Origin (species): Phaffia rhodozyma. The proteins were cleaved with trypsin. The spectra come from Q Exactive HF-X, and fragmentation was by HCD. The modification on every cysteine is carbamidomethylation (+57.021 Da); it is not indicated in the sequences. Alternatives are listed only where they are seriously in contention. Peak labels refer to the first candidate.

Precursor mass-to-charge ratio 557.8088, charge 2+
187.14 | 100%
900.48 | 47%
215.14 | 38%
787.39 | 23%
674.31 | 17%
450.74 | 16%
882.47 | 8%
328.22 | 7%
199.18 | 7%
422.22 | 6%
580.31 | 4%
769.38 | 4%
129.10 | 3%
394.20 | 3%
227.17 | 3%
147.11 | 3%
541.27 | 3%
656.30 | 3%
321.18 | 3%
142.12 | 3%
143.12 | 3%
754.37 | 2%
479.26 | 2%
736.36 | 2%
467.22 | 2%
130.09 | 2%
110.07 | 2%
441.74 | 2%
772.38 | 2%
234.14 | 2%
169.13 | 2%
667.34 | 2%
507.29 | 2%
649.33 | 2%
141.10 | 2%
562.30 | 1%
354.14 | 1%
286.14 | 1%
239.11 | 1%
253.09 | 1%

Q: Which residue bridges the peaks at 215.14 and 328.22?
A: The match is leucine or isoleucine (L/I): gap 113.08, residue mass 113.08.

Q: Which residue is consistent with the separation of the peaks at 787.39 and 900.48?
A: Gap: 113.09 | Match: leucine or isoleucine (L/I) | Residue mass: 113.08

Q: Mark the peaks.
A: [(147.11, "y1 +K"), (234.14, "y2 +S"), (321.18, "y3 +S"), (422.22, "y4 +T"), (674.31, "y6 +DH"), (787.39, "y7 +L"), (394.20, "y7 2+"), (900.48, "y8 +L"), (450.74, "y8 2+"), (507.29, "y9 2+ +I"), (215.14, "b2 +TI"), (328.22, "b3 +L"), (129.10, "y1-H2O"), (130.09, "y1-NH3"), (541.27, "y5-H2O"), (656.30, "y6-H2O"), (769.38, "y7-H2O"), (882.47, "y8-H2O"), (441.74, "y8-H2O 2+"), (187.14, "a2"), (199.18, "internal-IL-CO"), (227.17, "internal-IL"), (239.11, "internal-HT"), (253.09, "internal-DH"), (354.14, "internal-DHT"), (467.22, "internal-LDHT"), (479.26, "internal-LLDH"), (110.07, "imm(H)")]

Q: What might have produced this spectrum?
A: TILLDHTSSK [0.99]

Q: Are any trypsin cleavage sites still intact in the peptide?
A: None present.

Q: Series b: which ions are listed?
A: b2 and b3.

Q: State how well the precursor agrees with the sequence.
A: The mass error is +0.1 ppm, as the calculated m/z is 557.8088.

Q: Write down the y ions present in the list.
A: y1, y2, y3, y4, y6, y7, y8 and y9.